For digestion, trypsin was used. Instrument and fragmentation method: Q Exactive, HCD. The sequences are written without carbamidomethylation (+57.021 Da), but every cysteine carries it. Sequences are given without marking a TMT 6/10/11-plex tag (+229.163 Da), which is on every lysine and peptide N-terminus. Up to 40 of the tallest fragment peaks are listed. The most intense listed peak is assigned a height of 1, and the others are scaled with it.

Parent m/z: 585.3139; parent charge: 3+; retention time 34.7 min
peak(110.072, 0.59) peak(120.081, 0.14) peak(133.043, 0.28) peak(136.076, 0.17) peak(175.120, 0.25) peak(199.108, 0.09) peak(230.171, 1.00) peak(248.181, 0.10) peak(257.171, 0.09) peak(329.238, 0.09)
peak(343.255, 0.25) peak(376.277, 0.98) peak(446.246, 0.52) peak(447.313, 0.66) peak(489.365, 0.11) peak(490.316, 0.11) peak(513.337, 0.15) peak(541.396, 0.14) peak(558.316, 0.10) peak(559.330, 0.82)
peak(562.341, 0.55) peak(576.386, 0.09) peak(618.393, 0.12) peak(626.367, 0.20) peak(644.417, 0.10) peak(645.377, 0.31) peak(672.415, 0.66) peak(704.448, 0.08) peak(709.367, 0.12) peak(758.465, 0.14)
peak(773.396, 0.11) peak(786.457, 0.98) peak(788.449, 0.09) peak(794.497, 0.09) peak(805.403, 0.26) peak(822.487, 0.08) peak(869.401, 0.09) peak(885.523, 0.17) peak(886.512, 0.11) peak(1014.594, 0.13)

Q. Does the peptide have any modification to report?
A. Yes, it has oxidation on M8.

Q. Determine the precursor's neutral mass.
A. Neutral mass = 3 × (m/z − 1.00728) = 1752.920 Da.

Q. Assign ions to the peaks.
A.
  376.277 y1
  447.313 y2
  562.341 y3
  869.401 y5
  446.246 b2
  559.330 b3
  672.415 b4
  786.457 b5
  885.523 b6
  645.377 y4-64
  644.417 a4
  758.465 a5
  133.043 imm(C(cam))
  230.171 cleaved tag

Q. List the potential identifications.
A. TDLLNVCM[+15.9949]DAK
Certainty: firm, 99%
Alternative assignments: -

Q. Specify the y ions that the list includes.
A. y1, y2, y3 and y5.

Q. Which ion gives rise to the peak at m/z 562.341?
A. m/z 562.341 is due to y3, that is, the last 3 residues (DAK), charge 1+.